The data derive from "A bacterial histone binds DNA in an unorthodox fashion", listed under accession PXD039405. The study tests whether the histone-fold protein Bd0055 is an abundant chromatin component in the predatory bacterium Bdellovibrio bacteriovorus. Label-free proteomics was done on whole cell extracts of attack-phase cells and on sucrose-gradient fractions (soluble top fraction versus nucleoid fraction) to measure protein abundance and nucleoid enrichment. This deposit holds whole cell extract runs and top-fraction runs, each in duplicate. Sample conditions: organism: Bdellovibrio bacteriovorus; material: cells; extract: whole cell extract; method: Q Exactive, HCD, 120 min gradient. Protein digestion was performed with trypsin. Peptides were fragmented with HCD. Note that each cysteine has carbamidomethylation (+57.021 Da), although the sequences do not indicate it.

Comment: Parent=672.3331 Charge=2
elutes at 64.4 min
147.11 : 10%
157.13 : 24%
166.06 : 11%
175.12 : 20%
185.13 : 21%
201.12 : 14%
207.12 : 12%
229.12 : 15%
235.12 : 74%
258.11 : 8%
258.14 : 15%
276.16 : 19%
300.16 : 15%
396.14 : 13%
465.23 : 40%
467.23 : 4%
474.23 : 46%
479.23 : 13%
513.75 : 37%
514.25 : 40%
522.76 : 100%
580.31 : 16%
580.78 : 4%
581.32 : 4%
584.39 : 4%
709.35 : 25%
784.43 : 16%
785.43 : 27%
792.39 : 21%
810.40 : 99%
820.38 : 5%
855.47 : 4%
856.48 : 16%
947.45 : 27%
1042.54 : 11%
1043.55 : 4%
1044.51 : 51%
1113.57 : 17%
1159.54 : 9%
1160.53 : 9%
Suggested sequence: ALDPHTELYER [confident, 99%]
Formula: C59H90N16O20 | Cleavages seen: 8 of 10 | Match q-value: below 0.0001 | Source protein: Uncharacterized protein (B9G79_07445, A0A1Z3N7K0) | Position in protein: 82-92 | Species: Bdellovibrio bacteriovorus | Observed mass: 1342.652 Da
Fragment annotation: a2 = 157.13, y1 = 175.12, b2 = 185.13, internal LD-CO = 201.12, internal PH-CO = 207.12, internal LD = 229.12, internal PH = 235.12, b3 = 300.16, y7-H2O++ = 465.23, y3 = 467.23, y7++ = 474.23, y8-H2O++ = 513.75, y8-H2O++ M+1 = 514.25, y8++ = 522.76, y4 = 580.31, y5 = 709.35, y6-H2O = 792.39, y6 = 810.40, y7 = 947.45, y8 = 1044.51, y9 = 1159.54, y9 M+1 = 1160.53